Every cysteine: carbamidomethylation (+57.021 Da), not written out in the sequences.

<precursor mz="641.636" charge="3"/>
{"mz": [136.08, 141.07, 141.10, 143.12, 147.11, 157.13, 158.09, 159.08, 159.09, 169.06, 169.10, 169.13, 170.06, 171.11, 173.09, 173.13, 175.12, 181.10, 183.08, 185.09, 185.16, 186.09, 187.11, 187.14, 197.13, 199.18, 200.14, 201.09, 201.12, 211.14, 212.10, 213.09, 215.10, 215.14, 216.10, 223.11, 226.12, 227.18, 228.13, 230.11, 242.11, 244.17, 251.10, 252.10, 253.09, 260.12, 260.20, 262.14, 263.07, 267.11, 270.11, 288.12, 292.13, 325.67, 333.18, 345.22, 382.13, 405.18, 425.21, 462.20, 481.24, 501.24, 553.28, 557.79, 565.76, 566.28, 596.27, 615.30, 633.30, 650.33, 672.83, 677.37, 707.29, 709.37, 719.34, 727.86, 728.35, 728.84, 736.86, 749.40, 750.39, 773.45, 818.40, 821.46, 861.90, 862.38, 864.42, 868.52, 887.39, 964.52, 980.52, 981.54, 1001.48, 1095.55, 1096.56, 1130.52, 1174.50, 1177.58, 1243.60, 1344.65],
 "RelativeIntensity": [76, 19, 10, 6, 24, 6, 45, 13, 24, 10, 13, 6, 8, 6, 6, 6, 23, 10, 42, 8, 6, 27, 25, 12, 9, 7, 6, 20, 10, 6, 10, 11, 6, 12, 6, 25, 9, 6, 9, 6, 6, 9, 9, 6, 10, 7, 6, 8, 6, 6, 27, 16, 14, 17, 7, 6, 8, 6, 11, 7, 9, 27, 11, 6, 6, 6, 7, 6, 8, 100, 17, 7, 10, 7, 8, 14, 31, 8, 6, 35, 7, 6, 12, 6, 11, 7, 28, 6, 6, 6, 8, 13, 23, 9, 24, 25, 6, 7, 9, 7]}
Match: [+42.0106]-SASYQTIEHDVPQSYR
Confidence in the match: 0.99
Not ruled out: n/a
Modifications: acetylation on the N-terminus | Intensity explained: 66% | Bond coverage: 13 of 15 | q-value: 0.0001 | From protein: Alkyldihydroxyacetonephosphate synthase (ads-1, O45218) | Protein positions: 2-17 | Species: Caenorhabditis elegans
Annotated peaks:
y5 650.33
imm Y 136.08
y1-NH3 158.09
b2-H2O 183.08
y6 749.40
y12-NH3++ 728.35
y7 864.42
b3-H2O 270.11
y8++ 501.24
y9 1130.52
int(DV-CO) 187.11
int(SY-CO) 223.11
y8 1001.48
y1 175.12
b2 201.09
int(AS-H2O) 141.07
y5++ 325.67
y11++ 672.83
b3 288.12
y12-H2O++ 727.86
int(YQ) 292.13
int(AS) 159.08
int(TI-CO) 187.14
y13++ 818.40
int(TI) 215.14
y14++ 861.90
y3 425.21
y4 553.28
int(HD) 253.09
int(QT-H2O) 212.10
int(VP) 197.13
int(SY) 251.10
int(PQ) 226.12
int(TIEH) 481.24
y10 1243.60
int(EHD) 382.13
y5-NH3 633.30
y11 1344.65
a3 260.12
b10 1174.50
int(VP-CO) 169.13
int(QT) 230.11
int(QS) 216.10
y9++ 565.76
int(DV) 215.10
y12++ 736.86
a2 173.09
int(EH) 267.11

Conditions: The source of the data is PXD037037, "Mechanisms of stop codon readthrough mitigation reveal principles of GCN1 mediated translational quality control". The study's record names Caenorhabditis elegans and Homo sapiens. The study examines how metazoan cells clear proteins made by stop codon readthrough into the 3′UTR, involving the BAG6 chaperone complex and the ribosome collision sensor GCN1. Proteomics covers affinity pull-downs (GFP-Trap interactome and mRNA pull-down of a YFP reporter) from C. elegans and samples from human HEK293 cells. Enzyme: trypsin. Recorded with HCD fragmentation (instrument: Q Exactive HF).